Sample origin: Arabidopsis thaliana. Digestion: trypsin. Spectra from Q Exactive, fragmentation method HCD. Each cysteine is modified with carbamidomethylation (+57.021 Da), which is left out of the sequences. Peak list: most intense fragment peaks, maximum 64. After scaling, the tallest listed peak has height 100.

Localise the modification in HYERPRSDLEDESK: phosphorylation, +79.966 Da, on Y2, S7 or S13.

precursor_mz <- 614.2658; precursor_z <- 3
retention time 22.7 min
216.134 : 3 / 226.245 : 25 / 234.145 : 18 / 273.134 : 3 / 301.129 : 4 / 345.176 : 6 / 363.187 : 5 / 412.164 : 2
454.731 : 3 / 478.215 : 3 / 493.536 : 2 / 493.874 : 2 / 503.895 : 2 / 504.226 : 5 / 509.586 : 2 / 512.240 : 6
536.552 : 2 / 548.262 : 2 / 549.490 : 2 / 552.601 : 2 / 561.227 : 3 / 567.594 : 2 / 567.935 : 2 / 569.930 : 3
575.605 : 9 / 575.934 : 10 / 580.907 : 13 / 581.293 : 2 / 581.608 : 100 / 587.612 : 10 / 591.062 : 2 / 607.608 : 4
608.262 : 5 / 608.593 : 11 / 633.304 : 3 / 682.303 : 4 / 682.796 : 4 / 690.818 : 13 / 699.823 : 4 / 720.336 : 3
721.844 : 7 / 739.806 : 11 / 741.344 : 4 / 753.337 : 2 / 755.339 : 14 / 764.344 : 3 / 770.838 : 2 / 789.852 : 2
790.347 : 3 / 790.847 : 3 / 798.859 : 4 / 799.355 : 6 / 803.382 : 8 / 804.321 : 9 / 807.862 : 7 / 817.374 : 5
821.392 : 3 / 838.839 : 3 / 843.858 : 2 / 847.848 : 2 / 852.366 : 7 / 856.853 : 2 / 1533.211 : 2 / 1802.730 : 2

Modified at S7: HYERPRS[Phospho]DLEDESK. S7, not Y2, is consistent with b(2) at 301.129 and y(12)^2 at 770.838. With the modification on S7 there is a fit to y(2) at 234.145, b(11)^2 at 739.806 and b(12)^2 at 804.321; with it on S13 there is not.

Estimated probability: 0.99
Assignments: y(2)-H2O = 216.134, y(2) = 234.145, a(2) = 273.134, b(2) = 301.129, y(3)-H2O = 345.176, y(3) = 363.187, b(3)-H2O = 412.164, b(7)-H3PO4^2 = 454.731, y(4) = 478.215, b(8)-H3PO4^2 = 512.240, b(8)^2 = 561.227, precursor-H3PO4^3 = 581.608, precursor-H2O^3 = 608.262, precursor-NH3^3 = 608.593, b(10)-H3PO4^2 = 633.304, b(10)^2 = 682.303, b(11)-H3PO4^2 = 690.818, y(6) = 720.336, y(12)-H3PO4^2 = 721.844, b(11)^2 = 739.806, b(12)-H3PO4^2 = 755.339, y(12)^2 = 770.838, b(13)-H3PO4^2 = 798.859, b(13)-H3PO4^2 M+1 = 799.355, y(13)-H3PO4^2 = 803.382, b(12)^2 = 804.321, b(13)-H2O^2 = 838.839, y(13)-NH3^2 = 843.858, b(13)^2 = 847.848, y(13)^2 = 852.366